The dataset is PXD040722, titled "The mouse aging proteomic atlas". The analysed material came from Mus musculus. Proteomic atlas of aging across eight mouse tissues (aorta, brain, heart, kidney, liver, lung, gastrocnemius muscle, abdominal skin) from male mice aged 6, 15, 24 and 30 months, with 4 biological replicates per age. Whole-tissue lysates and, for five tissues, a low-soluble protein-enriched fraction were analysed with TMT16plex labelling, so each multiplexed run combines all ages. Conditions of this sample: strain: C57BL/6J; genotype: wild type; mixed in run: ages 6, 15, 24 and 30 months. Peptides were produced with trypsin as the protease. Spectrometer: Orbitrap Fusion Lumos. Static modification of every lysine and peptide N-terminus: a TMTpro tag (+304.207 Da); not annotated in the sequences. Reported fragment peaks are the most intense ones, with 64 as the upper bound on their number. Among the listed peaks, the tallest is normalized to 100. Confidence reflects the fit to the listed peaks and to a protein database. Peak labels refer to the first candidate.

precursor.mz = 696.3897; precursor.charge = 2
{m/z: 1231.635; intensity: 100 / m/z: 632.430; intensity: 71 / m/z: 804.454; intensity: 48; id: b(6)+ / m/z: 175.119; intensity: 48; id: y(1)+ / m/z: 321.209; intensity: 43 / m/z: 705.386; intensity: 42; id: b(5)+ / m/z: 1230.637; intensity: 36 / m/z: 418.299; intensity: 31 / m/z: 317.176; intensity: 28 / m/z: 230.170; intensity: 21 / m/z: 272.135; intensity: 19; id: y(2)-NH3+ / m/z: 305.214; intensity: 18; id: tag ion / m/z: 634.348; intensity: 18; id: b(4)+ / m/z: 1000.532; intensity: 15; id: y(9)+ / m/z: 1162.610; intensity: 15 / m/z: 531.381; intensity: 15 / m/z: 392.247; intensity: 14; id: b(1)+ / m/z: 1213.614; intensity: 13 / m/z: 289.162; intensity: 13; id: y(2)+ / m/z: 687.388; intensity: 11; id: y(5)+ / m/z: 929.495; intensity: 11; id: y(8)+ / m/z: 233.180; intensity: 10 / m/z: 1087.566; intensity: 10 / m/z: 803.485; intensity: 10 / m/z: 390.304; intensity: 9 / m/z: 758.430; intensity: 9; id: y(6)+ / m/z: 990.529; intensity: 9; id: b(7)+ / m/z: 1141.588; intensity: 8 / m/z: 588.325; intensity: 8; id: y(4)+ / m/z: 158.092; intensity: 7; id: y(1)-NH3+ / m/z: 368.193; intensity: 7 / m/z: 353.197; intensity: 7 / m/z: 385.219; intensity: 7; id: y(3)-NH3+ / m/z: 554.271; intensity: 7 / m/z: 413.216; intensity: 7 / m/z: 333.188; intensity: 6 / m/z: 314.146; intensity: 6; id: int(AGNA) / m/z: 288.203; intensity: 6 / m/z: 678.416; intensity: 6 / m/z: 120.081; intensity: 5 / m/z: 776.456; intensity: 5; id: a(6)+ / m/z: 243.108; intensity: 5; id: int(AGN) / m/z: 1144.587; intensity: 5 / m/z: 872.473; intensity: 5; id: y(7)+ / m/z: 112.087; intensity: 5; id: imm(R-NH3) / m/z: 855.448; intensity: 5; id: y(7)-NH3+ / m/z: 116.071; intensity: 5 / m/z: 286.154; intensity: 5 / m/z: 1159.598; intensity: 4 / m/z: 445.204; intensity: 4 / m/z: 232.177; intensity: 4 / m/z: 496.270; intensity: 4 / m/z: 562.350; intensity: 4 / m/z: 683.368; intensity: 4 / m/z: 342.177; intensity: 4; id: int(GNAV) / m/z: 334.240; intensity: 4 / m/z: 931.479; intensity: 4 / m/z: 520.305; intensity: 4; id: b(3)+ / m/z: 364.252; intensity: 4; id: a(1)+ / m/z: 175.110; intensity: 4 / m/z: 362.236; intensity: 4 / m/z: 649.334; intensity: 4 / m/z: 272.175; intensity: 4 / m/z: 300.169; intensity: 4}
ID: SAGNAVWLNR
Est. probability: 0.99
Runners-up: none
Monoisotopic mass: 1390.7642 Da
Mass error: +0.5 ppm
Bond coverage: 9 of 9
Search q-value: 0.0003
Precursor neutral mass: 1390.765 Da